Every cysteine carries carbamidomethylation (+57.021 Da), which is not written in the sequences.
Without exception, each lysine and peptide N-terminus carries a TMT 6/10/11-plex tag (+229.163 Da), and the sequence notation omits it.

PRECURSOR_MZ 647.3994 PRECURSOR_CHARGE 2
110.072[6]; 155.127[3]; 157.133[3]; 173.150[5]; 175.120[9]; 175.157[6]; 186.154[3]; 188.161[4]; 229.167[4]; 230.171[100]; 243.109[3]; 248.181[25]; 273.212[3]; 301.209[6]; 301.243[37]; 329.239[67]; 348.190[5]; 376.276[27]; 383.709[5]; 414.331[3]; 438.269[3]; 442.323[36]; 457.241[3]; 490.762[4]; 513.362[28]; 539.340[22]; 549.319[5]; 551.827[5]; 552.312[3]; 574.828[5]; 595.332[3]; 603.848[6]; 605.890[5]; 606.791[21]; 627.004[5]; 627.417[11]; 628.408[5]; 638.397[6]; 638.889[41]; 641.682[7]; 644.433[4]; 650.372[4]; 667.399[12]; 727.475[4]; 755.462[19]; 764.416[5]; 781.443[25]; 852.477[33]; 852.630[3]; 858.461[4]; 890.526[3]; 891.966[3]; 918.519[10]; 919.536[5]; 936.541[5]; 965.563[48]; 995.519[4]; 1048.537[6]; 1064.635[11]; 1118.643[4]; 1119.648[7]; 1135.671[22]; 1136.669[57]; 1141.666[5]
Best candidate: VLANQYK [very strong, 99%]
Theoretical neutral mass: 1292.7858 Da
Precursor error: -1.2 ppm
Bonds covered: 6 of 6
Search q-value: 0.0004
Organism: Mus musculus
Measured neutral mass: 1292.784 Da
Peak annotations:
mz,ion
230.171,tag ion
243.109,int. NQ
301.243,a1
329.239,b1
376.276,y1
414.331,a2
442.323,b2
513.362,b3
539.340,y2
638.397,p-H2O 2+
638.889,p-NH3 2+
650.372,y3-NH3
667.399,y3
755.462,b5
764.416,y4-NH3
781.443,y4
852.477,y5
890.526,a6
918.519,b6
965.563,y6

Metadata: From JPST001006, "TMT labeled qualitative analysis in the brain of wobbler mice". The biological source of the sample is Mus musculus. Sample conditions: material: brain; tmt mix: wobbler and wild type; fraction: 5. The digestion used trypsin. Spectra from Q Exactive.